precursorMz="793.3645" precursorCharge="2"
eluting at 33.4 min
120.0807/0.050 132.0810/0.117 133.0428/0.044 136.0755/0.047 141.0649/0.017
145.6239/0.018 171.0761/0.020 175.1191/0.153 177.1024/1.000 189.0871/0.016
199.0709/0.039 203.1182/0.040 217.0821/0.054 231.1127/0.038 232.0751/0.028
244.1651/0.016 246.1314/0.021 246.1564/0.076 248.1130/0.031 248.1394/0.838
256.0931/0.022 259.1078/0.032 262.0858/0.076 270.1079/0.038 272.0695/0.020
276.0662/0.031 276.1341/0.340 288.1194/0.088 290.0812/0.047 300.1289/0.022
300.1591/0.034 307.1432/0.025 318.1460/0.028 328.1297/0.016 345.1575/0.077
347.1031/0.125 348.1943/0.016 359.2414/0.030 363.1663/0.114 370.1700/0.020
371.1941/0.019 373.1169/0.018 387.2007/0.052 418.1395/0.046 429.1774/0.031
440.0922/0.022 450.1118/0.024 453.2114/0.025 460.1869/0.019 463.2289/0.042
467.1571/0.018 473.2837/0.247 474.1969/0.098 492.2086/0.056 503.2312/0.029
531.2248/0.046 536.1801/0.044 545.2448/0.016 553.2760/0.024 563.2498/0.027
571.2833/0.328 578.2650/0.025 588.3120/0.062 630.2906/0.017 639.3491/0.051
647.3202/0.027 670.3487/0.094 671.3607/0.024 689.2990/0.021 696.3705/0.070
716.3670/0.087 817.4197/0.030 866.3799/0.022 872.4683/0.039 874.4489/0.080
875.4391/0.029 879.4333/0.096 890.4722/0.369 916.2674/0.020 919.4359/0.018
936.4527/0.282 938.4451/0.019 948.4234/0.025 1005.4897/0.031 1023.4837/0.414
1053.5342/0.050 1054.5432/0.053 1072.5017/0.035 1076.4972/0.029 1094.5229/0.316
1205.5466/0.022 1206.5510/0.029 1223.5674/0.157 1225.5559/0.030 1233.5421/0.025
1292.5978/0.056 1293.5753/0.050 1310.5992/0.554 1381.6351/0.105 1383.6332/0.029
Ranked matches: {"[Carbamidomethyl]-FASEASGYQDNIAR": 0.80}
Explained peaks:
177.1024 a1
248.1394 a2
1310.5992 y12
1023.4837 y9
276.1341 b2
571.2833 y5-NH3
1094.5229 y10
936.4527 y8
473.2837 y4
1223.5674 y11
175.1191 y1
363.1663 b3
1381.6351 y13
474.1969 b4-H2O
879.4333 y7
288.1194 internal-ASE
716.3670 y6
345.1575 b3-H2O
246.1564 y2
588.3120 y5
492.2086 b4
1292.5978 y12-H2O
217.0821 internal-SE
120.0807 imm(F)
1293.5753 y12-NH3
136.0755 imm(Y)
199.0709 internal-SE-H2O
270.1079 internal-ASE-H2O
359.2414 y3
1206.5510 y11-H2O iso1
563.2498 b5
1205.5466 y11-H2O
919.4359 y8-NH3
189.0871 internal-SE-CO

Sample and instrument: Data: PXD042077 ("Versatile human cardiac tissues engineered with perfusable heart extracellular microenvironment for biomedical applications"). The sample under study is from Sus scrofa domesticus. Decellularized porcine heart extracellular matrix (HEM) hydrogel, used as a scaffold for engineered human cardiac tissues, was profiled by bottom-up proteomics. The design tests reproducibility across production batches from one donor (A#1–A#3) and across different donor hearts (A, B, C). Conditions of this sample: material: decellularized heart extracellular matrix hydrogel. The proteins underwent trypsin digestion. Mass spectrometer: Q Exactive HF. Fragmentation method: HCD.